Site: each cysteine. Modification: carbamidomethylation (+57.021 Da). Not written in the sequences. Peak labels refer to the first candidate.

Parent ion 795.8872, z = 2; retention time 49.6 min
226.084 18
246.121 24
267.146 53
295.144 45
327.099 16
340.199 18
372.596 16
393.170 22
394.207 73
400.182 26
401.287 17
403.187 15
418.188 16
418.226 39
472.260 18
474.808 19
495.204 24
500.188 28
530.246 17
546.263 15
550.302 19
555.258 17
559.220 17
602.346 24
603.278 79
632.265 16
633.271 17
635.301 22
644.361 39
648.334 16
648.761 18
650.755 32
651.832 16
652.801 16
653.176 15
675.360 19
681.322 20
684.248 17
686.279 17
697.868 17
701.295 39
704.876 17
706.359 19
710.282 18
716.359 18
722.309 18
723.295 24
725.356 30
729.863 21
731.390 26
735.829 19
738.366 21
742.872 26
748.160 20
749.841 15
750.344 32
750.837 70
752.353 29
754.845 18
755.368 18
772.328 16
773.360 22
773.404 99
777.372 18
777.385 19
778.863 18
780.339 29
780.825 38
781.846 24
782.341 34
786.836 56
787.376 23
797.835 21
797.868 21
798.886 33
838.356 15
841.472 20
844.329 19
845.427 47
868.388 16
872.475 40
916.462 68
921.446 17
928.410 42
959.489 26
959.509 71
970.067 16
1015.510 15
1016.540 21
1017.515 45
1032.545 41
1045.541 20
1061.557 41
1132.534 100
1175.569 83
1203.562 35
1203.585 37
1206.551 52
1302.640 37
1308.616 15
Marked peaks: 401.287 (y3 +LIR) | 644.361 (y5 +QD) | 773.404 (y6 +E) | 872.475 (y7 +V) | 959.509 (y8 +S) | 1175.569 (y10 +DT) | 632.265 (b6) | 267.146 (b3-H2O) | 701.295 (b7-H2O) | 787.376 (parent-NH3^2+)
Rank 1: GNLMDTSVEQDLIR - fairly confident, 90%
Formula: C65H111N19O25S
Precursor mass error: -7.6 ppm
Intensity explained: 17%
Cleavages seen: 6 of 13
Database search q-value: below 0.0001
Stretches of unproven order: G1-M4, D5-T6, Q10-D11, L12-R14

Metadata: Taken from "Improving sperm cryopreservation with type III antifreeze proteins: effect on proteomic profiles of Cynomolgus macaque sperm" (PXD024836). The sample: organism: Macaca fascicularis; material: sperm. The proteins underwent trypsin digestion. Instrument = timsTOF Pro.